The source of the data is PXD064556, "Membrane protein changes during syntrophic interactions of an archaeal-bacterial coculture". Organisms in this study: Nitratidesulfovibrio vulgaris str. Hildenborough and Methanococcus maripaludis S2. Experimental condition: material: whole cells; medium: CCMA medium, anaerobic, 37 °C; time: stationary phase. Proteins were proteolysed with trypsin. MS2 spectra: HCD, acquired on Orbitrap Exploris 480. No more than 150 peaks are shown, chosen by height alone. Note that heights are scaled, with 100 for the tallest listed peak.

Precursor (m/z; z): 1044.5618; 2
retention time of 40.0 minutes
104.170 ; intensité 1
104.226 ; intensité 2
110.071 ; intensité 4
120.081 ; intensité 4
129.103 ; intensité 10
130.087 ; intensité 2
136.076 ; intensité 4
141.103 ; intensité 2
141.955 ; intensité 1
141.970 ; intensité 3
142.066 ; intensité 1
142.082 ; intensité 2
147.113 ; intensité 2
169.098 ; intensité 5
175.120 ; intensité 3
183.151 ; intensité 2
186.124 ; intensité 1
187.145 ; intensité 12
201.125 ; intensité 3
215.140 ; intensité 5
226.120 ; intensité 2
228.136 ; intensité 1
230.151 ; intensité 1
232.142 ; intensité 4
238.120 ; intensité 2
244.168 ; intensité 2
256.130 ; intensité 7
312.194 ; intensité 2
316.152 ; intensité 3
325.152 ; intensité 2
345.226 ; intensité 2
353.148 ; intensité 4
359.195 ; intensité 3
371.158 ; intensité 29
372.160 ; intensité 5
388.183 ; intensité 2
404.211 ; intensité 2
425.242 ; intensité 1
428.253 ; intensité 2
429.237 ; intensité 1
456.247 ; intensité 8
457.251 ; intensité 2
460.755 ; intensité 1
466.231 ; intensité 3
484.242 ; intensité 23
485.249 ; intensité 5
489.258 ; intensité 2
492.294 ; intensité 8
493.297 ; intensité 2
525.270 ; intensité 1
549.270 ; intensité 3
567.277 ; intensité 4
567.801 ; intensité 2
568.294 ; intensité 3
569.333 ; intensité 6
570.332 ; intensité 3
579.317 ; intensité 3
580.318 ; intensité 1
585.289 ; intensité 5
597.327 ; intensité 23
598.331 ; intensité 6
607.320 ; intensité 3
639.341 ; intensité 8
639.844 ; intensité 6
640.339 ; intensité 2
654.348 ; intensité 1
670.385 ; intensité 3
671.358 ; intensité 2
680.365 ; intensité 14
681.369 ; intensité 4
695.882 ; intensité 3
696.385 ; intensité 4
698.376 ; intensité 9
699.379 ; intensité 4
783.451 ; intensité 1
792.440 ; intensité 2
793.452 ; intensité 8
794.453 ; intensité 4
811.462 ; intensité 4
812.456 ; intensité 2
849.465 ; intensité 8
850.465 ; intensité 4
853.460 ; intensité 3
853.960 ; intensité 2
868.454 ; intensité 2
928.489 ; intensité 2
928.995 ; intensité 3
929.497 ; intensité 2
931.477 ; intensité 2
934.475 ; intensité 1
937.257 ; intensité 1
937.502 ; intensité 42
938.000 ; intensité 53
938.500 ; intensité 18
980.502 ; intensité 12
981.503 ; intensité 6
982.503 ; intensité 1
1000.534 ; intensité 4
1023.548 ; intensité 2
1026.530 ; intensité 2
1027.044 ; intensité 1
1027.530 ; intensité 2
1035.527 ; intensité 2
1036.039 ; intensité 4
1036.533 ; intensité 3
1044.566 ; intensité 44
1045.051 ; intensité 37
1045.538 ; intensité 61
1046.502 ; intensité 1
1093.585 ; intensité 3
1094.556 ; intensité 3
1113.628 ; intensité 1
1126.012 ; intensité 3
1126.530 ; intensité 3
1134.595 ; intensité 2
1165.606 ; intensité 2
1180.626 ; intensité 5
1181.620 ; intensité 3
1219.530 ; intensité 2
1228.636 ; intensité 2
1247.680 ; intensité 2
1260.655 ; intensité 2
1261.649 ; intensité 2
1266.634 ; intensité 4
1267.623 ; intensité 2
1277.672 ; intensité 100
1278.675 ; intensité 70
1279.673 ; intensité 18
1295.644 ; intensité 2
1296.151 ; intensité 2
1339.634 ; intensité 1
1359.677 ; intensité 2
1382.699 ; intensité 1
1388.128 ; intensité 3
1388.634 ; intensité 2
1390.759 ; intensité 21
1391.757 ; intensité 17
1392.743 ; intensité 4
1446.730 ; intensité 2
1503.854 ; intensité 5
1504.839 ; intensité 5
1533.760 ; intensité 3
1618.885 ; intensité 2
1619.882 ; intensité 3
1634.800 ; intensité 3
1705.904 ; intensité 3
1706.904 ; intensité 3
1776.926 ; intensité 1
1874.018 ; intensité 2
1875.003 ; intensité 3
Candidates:
1. TLPASDILPSIMGGKDFIGR, 90%
Calculated monoisotopic mass: 2087.1085 Da
Error: +0.3 ppm
Bond coverage: 17 of 19
Order not shown by the fragments: T1-L2, G14-K15
Peak identities:
| m/z | ion |
|---|---|
| 1277.672 | y12 |
| 1278.675 | y12 iso1 |
| 938.000 | y18++ iso1 |
| 1044.566 | precursor++ |
| 937.502 | y18++ |
| 371.158 | internal-PASD |
| 484.242 | internal-PASDI |
| 597.327 | internal-PASDIL |
| 1390.759 | y13 |
| 938.500 | y18++ iso2 |
| 1279.673 | y12 iso2 |
| 1391.757 | y13 iso1 |
| 680.365 | b7-H2O |
| 187.145 | a2 |
| 980.502 | y9 |
| 698.376 | b7 |
| 492.294 | y4 |
| 793.452 | b8-H2O |
| 639.341 | y12++ |
| 849.465 | y8 |
| 256.130 | internal-PAS |
| 981.503 | y9 iso1 |
| 598.331 | internal-PASDIL iso1 |
| 639.844 | y12++ iso1 |
| 169.098 | internal-PA |
| 215.140 | b2 |
| 372.160 | internal-PASD iso1 |
| 585.289 | b6 |
| 485.249 | internal-PASDI iso1 |
| 1180.626 | y11 |
| 1503.854 | y14 |
| 567.277 | b6-H2O |
| 850.465 | y8 iso1 |
| 681.369 | b7-H2O iso1 |
| 811.462 | b8 |
| 696.385 | y13++ iso1 |
| 120.081 | immonium F |
| 699.379 | b7 iso1 |
| 794.453 | b8-H2O iso1 |
| 232.142 | y2 |
| 175.120 | y1 |
| 853.460 | y16++ |
| 1093.585 | y10 |
| 1706.904 | y16 iso1 |
| 695.882 | y13++ |
| 928.995 | b18++ |
| 1705.904 | y16 |
| 670.385 | a7 |
| 607.320 | y5 |
| 1619.882 | y15 iso1 |
| 201.125 | internal-SI |
| 1181.620 | y11 iso1 |
| 316.152 | internal-SDI |
| 1618.885 | y15 |
| 1260.655 | y12-NH3 |
| 141.103 | internal-PA-CO |
| 853.960 | y16++ iso1 |
| 238.120 | internal-PAS-H2O |
| 792.440 | y7 |
| 928.489 | y18-H2O++ |
| 1874.018 | y18 |
| 345.226 | y3 |
| 1261.649 | y12-NH3 iso1 |
| 929.497 | b18++ iso1 |
| 493.297 | y4 iso1 |
| 312.194 | b3 |
| 186.124 | internal-GK |
| 429.237 | internal-SDIL |
| 1776.926 | y17 |
| 982.503 | y9 iso2 |